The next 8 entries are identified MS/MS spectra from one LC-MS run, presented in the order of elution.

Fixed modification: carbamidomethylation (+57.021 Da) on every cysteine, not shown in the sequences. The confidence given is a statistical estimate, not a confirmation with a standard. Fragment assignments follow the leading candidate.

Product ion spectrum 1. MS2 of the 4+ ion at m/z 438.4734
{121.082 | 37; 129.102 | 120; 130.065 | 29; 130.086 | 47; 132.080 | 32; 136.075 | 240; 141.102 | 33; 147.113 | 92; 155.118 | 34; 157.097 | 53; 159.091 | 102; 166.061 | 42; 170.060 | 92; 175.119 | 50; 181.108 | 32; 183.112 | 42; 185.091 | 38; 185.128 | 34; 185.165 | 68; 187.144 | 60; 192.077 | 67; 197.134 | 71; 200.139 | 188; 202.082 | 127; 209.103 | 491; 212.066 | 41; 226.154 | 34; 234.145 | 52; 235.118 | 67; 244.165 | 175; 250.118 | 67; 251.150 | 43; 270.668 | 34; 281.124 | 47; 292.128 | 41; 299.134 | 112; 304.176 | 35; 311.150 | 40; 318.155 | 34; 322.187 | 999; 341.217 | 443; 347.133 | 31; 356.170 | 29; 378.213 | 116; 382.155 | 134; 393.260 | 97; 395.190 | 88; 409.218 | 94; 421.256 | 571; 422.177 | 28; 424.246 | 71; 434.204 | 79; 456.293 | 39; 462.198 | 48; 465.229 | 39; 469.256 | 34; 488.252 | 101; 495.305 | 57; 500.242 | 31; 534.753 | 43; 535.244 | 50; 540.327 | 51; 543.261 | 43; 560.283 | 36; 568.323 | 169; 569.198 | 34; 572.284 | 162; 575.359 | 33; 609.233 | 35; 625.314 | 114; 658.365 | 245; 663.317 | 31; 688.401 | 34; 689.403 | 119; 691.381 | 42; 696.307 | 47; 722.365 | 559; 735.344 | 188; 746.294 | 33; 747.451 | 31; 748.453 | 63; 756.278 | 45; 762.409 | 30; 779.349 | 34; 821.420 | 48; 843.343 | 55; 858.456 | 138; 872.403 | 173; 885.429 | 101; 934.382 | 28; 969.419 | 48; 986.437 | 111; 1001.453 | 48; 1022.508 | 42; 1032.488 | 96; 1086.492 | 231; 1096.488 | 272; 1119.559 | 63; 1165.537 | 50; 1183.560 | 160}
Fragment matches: 147.113: y1 +K, 244.165: y2 +P, 341.217: y3 +P, 488.252: y4 +M[+15.9949], 625.314: y5 +H, 722.365: y6 +P, 885.429: y7 +Y, 500.242: y8^2 +N, 1183.560: y10 +PS, 395.190: y10^3, 209.103: b2 +AH, 322.187: b3 +L, 421.256: b4 +V, 568.323: b5 +F, 129.102: y1-H2O, 130.086: y1-NH3, 226.154: y2-H2O, 658.365: y6-CH4SO, 1022.508: y9-CH4SO, 534.753: y9-H2O^2, 535.244: y9-NH3^2, 1119.559: y10-CH4SO, 1165.537: y10-H2O, 304.176: b3-H2O, 181.108: a2, 393.260: a4, 540.327: a5, 157.097: int PS-CO, 185.091: int PS, 202.082: int SN, 235.118: int PH, 251.150: int HL, 281.124: int PSN-H2O, 299.134: int PSN, 382.155: int PHM[+15.9949], 462.198: int PSNY, 696.307: int PSNYPH, 136.075: imm. Y
Candidates:
1) AHLVFPSNYPHM[+15.9949]PPK, probability 0.99
Monoisotopic mass: 1749.8661 Da
Bonds covered: 12 of 14
Residues the ladder does not order: A1-H2, P6-S7

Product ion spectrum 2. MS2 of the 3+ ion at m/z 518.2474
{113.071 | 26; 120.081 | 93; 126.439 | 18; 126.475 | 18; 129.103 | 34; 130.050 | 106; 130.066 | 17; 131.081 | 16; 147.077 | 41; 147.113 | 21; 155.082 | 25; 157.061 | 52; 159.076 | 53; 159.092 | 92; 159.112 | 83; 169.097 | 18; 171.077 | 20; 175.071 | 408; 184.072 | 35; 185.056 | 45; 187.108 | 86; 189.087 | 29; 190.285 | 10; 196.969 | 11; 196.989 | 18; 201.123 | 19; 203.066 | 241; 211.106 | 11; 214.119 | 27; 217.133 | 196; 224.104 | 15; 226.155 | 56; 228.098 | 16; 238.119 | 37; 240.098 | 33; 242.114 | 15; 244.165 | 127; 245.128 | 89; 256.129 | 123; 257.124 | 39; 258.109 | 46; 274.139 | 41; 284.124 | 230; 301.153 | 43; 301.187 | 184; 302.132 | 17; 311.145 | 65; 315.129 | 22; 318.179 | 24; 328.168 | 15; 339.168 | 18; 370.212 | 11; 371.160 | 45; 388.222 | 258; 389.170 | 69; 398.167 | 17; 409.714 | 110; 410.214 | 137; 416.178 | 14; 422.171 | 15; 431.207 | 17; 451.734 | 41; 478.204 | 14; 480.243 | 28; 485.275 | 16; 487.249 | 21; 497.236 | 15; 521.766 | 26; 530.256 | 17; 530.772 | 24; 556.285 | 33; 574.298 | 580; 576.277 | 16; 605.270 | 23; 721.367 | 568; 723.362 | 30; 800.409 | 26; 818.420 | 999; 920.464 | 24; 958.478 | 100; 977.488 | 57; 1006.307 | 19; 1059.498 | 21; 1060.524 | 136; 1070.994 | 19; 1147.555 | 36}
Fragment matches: 147.113: y1 +K, 244.165: y2 +P, 301.187: y3 +G, 388.222: y4 +S, 574.298: y5 +W, 721.367: y6 +F, 818.420: y7 +P, 409.714: y7^2, 203.066: b2 +DS, 302.132: b3 +V, 389.170: b4 +S, 129.103: y1-H2O, 226.155: y2-H2O, 370.212: y4-H2O, 556.285: y5-H2O, 800.409: y7-H2O, 958.478: y9-H2O, 185.056: b2-H2O, 284.124: b3-H2O, 371.160: b4-H2O, 175.071: a2, 274.139: a3, 131.081: int TG-CO, 155.082: int GP, 159.076: int TG, 159.112: int SV-CO, 169.097: int SV-H2O, 171.077: int ST-H2O, 187.108: int SV, 189.087: int ST, 217.133: int PF-CO, 224.104: int SGP-H2O, 238.119: int GTP-H2O, 242.114: int SGP, 245.128: int PF, 256.129: int GTP, 431.207: int PFW, 120.081: imm. F, 159.092: imm. W
Candidates:
1) DSVSSTGTPFWSGPK, probability 0.99
Monoisotopic mass: 1551.7205 Da
Bonds covered: 10 of 14
Residues the ladder does not order: D1-S2, S5-T8

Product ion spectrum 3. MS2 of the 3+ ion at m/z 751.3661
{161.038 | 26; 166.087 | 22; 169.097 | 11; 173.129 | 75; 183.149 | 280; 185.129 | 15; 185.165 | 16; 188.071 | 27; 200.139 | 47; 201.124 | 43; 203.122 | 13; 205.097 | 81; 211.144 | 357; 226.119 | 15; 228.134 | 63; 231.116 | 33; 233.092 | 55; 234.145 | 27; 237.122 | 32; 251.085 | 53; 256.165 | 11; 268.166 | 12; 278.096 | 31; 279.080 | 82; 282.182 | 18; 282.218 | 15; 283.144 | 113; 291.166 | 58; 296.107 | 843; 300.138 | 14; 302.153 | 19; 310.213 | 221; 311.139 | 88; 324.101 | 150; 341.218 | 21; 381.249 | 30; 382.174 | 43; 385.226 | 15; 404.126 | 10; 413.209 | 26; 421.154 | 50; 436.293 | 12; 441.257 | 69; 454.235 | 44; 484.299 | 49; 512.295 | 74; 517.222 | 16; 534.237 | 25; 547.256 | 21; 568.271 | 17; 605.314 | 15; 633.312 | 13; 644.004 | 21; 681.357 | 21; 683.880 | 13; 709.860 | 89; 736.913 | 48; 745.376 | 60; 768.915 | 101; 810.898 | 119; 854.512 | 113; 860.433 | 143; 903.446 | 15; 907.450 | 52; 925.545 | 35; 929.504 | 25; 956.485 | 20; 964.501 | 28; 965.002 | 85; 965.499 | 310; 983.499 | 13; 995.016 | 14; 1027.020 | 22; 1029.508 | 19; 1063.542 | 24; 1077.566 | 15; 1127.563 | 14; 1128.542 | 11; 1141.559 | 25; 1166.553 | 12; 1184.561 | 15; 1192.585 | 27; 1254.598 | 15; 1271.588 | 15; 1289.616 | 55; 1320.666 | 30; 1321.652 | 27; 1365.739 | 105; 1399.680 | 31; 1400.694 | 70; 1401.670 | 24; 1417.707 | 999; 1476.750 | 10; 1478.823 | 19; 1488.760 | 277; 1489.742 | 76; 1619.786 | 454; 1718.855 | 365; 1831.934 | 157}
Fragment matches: 234.145: y2 +SK, 291.166: y3 +G, 454.235: y4 +Y, 568.271: y5 +N, 681.357: y6 +L, 907.450: y8 +PE, 1063.542: y9 +R, 1192.585: y10 +E, 1320.666: y12 +GA, 1417.707: y13 +P, 1488.760: y14 +A, 1619.786: y15 +M, 1718.855: y16 +V, 1831.934: y17 +L, 965.002: y18^2 +P, 324.101: b2 +CY, 421.154: b3 +P, 534.237: b4 +L, 633.312: b5 +V, 1399.680: y13-H2O, 1400.694: y13-NH3, 956.485: y18-NH3^2, 296.107: a2, 605.314: a5, 169.097: int AP, 183.149: int PL-CO, 200.139: int LN-CO, 203.122: int VM-CO, 211.144: int PL, 226.119: int APG, 228.134: int LN, 231.116: int VM, 300.138: int MAP, 302.153: int VMA, 310.213: int PLV, 441.257: int PLVM
Candidates:
1) CYPLVMAPGAERPELNYGSK, probability 0.99
Monoisotopic mass: 2251.0766 Da
Bonds covered: 15 of 19
Residues the ladder does not order: C1-Y2, G9-A10, P13-E14, S19-K20

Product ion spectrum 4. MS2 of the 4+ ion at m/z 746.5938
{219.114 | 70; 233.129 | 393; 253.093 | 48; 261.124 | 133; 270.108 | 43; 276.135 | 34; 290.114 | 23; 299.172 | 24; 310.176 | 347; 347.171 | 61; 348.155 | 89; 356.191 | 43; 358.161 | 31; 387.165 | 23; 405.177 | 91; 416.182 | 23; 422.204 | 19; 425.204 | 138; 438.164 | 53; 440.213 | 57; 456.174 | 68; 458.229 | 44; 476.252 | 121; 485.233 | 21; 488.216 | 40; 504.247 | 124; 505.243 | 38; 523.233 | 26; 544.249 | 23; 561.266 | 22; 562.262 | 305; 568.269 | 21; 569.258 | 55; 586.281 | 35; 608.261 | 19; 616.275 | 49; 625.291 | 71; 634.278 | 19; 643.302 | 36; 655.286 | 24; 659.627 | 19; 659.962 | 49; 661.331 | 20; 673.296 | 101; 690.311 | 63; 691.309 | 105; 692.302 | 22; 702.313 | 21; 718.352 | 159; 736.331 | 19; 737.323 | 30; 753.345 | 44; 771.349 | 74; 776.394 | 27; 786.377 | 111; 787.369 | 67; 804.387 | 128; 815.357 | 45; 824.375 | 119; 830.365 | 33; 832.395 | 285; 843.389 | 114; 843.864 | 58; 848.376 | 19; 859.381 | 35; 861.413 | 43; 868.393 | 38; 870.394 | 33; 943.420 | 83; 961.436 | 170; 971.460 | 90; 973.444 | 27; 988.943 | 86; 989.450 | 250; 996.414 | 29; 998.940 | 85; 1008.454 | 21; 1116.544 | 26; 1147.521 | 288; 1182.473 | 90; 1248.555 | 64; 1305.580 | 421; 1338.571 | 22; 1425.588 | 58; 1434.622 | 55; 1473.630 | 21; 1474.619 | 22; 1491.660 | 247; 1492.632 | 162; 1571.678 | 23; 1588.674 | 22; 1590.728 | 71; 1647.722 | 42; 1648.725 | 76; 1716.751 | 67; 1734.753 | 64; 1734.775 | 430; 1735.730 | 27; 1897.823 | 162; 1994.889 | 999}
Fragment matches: 310.176: y2 +YK, 425.204: y3 +D, 562.262: y4 +H, 661.331: y5 +V, 718.352: y6 +G, 832.395: y7 +N, 961.436: y8 +E, 1147.521: y9 +W, 1248.555: y10 +T, 1305.580: y11 +G, 1434.622: y12 +E, 1491.660: y13 +G, 1590.728: y14 +V, 1647.722: y15 +G, 824.375: y15^2, 1734.775: y16 +S, 1897.823: y17 +Y, 1994.889: y18 +P, 971.460: y27^3, 219.114: b2 +AF, 347.171: b3 +Q, 505.243: b5 +GT, 634.278: b6 +E, 691.309: b7 +G, 804.387: b8 +L, 861.413: b9 +G, 989.450: b10 +Q, 544.249: y4-H2O, 815.357: y7-NH3, 943.420: y8-H2O, 1473.630: y13-H2O, 1474.619: y13-NH3, 737.323: y13-H2O^2, 1716.751: y16-H2O, 859.381: y16-NH3^2, 988.943: y18-H2O^2, 387.165: b4-NH3, 488.216: b5-NH3, 616.275: b6-H2O, 673.296: b7-H2O, 786.377: b8-H2O, 787.369: b8-NH3, 843.389: b9-H2O, 776.394: a8, 233.129: int PY-CO, 253.093: int HD, 261.124: int PY, 276.135: int FQ, 299.172: int LGQ, 348.155: int PYS, 356.191: int GLGQ, 405.177: int PYSG, 504.247: int PYSGV, 561.266: int PYSGVG, 1648.725: y15+i
Candidates:
1) AFQGTEGLGQPYSGVGEGTWENGVHDYK, probability 0.99
Monoisotopic mass: 2982.3420 Da
Bonds covered: 25 of 27
Residues the ladder does not order: G4-T5, Y27-K28

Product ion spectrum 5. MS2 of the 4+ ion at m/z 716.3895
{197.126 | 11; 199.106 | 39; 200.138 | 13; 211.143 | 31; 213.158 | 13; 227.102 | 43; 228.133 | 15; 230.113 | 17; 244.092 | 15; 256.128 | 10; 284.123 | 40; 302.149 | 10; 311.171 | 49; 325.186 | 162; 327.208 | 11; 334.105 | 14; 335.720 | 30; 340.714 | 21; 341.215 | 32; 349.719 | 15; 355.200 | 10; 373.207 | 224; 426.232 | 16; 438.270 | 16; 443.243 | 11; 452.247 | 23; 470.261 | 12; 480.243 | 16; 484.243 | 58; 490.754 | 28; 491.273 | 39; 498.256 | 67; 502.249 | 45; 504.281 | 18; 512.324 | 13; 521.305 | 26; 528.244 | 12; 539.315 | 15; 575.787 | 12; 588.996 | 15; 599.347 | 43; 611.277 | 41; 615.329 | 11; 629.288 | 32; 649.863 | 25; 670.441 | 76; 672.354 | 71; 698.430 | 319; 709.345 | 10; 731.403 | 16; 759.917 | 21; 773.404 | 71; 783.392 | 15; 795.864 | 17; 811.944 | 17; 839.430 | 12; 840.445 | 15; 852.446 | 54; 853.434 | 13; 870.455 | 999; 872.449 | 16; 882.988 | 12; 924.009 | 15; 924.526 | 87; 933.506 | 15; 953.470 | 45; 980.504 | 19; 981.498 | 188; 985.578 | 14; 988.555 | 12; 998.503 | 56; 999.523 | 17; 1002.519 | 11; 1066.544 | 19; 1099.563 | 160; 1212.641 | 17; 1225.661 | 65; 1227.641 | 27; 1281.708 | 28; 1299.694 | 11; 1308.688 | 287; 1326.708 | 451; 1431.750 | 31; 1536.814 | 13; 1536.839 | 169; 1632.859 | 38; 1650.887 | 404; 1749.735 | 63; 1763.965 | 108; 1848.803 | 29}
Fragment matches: 373.207: y3 +PEK, 502.249: y4 +E, 615.329: y5 +I, 672.354: y6 +G, 773.404: y7 +T, 870.455: y8 +P, 998.503: y9 +Q, 1099.563: y10 +T, 1212.641: y11 +L, 512.324: b4, 698.430: b6 +SV, 349.719: b6^2, 924.526: b8 +PE, 491.273: b9^2 +G, 1225.661: b11 +PF, 1326.708: b12 +T, 1536.839: b14 +PL, 1650.887: b15 +N, 1763.965: b16 +L, 355.200: y3-H2O, 484.243: y4-H2O, 852.446: y8-H2O, 853.434: y8-NH3, 980.504: y9-H2O, 981.498: y9-NH3, 490.754: y9-H2O^2, 340.714: b6-H2O^2, 1308.688: b12-H2O, 759.917: b14-H2O^2, 1632.859: b15-H2O, 924.009: b17-H2O^2, 197.126: int VP, 199.106: int TP, 200.138: int VQ-CO, 211.143: int PL, 227.102: int PE, 228.133: int VQ, 230.113: int TQ, 256.128: int PTG, 284.123: int PEG, 302.149: int GPF, 325.186: int PLN, 341.215: int LNL, 426.232: int TPLN, 438.270: int PLNL, 498.256: int PTGIE, 528.244: int PEGPF, 539.315: int PLNLT, 629.288: int PEGPFT
Candidates:
1) RKVQSVPEGPFTPLNLTQPTGIEPEK, probability 0.99
Monoisotopic mass: 2861.5287 Da
Bonds covered: 16 of 25
Residues the ladder does not order: R1-Q4, S5-V6, P7-E8, P10-F11, P13-L14, P24-K26

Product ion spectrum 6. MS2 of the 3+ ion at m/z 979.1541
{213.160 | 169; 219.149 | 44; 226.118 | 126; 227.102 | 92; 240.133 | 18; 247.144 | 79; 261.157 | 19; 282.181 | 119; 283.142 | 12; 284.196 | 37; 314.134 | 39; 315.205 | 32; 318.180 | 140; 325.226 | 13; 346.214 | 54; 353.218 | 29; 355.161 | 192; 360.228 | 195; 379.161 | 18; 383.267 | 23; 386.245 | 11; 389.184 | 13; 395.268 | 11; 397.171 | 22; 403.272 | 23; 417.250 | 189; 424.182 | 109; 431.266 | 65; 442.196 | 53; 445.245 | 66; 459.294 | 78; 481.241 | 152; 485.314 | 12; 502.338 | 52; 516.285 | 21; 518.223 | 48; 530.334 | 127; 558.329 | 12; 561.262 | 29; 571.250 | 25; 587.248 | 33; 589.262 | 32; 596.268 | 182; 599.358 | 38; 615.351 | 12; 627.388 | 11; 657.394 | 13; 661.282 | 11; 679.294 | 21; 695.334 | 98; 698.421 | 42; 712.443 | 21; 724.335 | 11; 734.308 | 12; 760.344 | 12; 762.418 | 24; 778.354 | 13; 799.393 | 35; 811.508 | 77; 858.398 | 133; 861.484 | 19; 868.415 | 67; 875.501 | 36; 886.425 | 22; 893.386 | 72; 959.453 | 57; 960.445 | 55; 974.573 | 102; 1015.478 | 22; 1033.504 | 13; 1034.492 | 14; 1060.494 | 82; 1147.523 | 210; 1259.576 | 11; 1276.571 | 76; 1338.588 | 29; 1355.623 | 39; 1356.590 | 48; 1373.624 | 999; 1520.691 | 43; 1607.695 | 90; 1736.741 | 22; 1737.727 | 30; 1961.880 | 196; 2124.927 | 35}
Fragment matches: 261.157: y2 +NK, 318.180: y3 +G, 481.241: y4 +Y, 596.268: y5 +D, 695.334: y6 +V, 858.398: y7 +Y, 959.453: y8 +T, 1060.494: y9 +T, 1147.523: y10 +S, 1276.571: y11 +E, 1373.624: y12 +P, 1520.691: y13 +F, 1961.880: y17, 2124.927: y18 +Y, 213.160: b2 +IV, 360.228: b3 +F, 459.294: b4 +V, 530.334: b5 +A, 627.388: b6 +P, 698.421: b7 +A, 811.508: b8 +I, 974.573: b9 +Y, 1355.623: y12-H2O, 1356.590: y12-NH3, 502.338: a5, 219.149: int VF-CO, 226.118: int PQ, 227.102: int PE, 240.133: int APA, 247.144: int VF, 282.181: int PAI, 314.134: int PES, 346.214: int VFV, 353.218: int APAI, 355.161: int PQE, 389.184: int YPQ, 417.250: int VFVA, 442.196: int PQES, 445.245: int PAIY, 518.223: int YPQE, 589.262: int PQESF, 679.294: int PESTTY
Candidates:
1) IVFVAPAIYPQESFPESTTYVDYGNK, probability 0.99
Monoisotopic mass: 2934.4327 Da
Bonds covered: 20 of 25
Residues the ladder does not order: I1-V2, P10-S13, N25-K26

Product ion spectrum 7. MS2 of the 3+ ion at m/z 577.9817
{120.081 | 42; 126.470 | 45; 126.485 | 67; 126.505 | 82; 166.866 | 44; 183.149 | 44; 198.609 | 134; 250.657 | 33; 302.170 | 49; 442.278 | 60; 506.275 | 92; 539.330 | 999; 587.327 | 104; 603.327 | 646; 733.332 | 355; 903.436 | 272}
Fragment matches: 506.275: y4, 603.327: y5 +P, 302.170: y5^2, 733.332: b7, 903.436: b9 +LG, 442.278: y4-CH4SO, 539.330: y5-CH4SO
Candidates:
1) YPNGMAVLGLLPLAM[+15.9949]R, probability 0.90
Monoisotopic mass: 1730.9212 Da
Bonds covered: 4 of 15
Residues the ladder does not order: Y1-V7, L8-G9, L13-R16

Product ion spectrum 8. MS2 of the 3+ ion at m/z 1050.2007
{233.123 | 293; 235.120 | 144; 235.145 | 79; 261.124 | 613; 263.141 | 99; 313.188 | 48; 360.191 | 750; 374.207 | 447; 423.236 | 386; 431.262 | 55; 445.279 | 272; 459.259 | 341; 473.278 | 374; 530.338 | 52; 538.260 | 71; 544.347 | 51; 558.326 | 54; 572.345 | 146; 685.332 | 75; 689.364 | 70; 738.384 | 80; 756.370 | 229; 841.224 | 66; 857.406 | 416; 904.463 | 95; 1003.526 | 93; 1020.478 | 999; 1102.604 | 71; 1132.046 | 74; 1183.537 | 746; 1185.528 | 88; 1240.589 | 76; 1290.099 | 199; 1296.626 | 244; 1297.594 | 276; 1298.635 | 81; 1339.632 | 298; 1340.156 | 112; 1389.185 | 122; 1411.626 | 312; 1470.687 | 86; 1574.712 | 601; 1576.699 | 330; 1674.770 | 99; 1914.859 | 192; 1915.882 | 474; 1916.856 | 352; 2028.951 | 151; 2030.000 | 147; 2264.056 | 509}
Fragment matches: 423.236: y3 +TFR, 538.260: y4 +D, 685.332: y5 +F, 756.370: y6 +A, 857.406: y7 +T, 1020.478: y8 +Y, 1183.537: y9 +Y, 1296.626: y10 +L, 1411.626: y11 +D, 1574.712: y12 +Y, 1915.882: y15 +NQV, 2028.951: y16 +I, 1132.046: y18^2 +PH, 374.207: b3 +LPY, 473.278: b4 +V, 572.345: b5 +V, 261.124: y4-NH3^2, 1102.604: b10-H2O, 445.279: a4, 544.347: a5, 235.120: int PH, 235.145: int YV-CO, 263.141: int YV, 360.191: int PYV, 459.259: int PYVV, 558.326: int PYVVV
Candidates:
1) LPYVVVTNPHINQVYDLYYTAFDTFR, probability 0.99
Monoisotopic mass: 3147.5706 Da
Bonds covered: 16 of 25
Residues the ladder does not order: L1-Y3, V6-N8, P9-H10, N12-V14, T24-R26

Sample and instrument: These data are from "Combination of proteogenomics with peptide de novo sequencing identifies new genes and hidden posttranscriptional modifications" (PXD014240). Sample organism: Sordaria macrospora. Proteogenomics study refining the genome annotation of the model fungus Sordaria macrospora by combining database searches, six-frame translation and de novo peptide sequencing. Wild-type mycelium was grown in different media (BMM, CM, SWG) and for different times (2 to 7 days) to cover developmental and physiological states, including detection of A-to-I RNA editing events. Conditions of this sample: strain: R19027 (wild type); genotype: wild type; genome: PRJNA391581; material: mycelium; time: 7 days; medium: BMM liquid medium; method: trypsin digestion, pH 8. The peptides result from digestion with trypsin.